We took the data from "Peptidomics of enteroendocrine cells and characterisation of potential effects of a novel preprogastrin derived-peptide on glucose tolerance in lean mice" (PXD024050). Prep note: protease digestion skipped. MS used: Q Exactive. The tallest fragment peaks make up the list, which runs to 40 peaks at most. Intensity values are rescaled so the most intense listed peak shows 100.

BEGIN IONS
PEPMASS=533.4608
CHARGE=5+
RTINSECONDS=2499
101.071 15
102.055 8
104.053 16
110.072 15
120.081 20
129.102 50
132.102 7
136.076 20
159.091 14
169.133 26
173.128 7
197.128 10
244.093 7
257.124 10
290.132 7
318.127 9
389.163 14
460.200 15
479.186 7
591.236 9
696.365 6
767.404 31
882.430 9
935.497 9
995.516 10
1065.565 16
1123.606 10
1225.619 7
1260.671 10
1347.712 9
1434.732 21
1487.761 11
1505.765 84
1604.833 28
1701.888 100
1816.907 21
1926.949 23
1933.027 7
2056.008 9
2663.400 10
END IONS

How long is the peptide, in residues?
23 residues long.

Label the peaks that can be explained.
696.365 (y5+), 767.404 (y6+), 882.430 (y7+), 995.516 (y8+), 1123.606 (y9+), 1260.671 (y10+), 1434.732 (y12+), 1505.765 (y13+), 1604.833 (y14+), 1701.888 (y15+), 1816.907 (y16+), 318.127 (b2+), 389.163 (b3+), 460.200 (b4+), 591.236 (b5+), 1487.761 (y13-H2O+), 1926.949 (y17-H2O+), 2056.008 (y18-NH3+), 290.132 (a2+), 169.133 (int(PV-CO)), 197.128 (int(PV)), 244.093 (int(QD)), 257.124 (int(QQ)), 101.071 (immonium Q), 102.055 (immonium E), 104.053 (immonium M), 110.072 (immonium H), 136.076 (immonium Y), 159.091 (immonium W)

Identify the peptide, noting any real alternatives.
WMAAMQQDPVASSHKIDAKTYRE
Probability correct: 0.99

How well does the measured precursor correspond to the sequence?
Theoretical m/z 533.4599; mass error +1.7 ppm.

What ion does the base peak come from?
The peak at m/z 1701.888 belongs to y15+, i.e. the last 15 residues (PVASSHKIDAKTYRE), charge 1+.

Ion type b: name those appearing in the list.
b2, b3, b4 and b5.

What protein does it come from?
Glutathione S-transferase omega-1 (Gsto1, O09131), residues 201 to 223.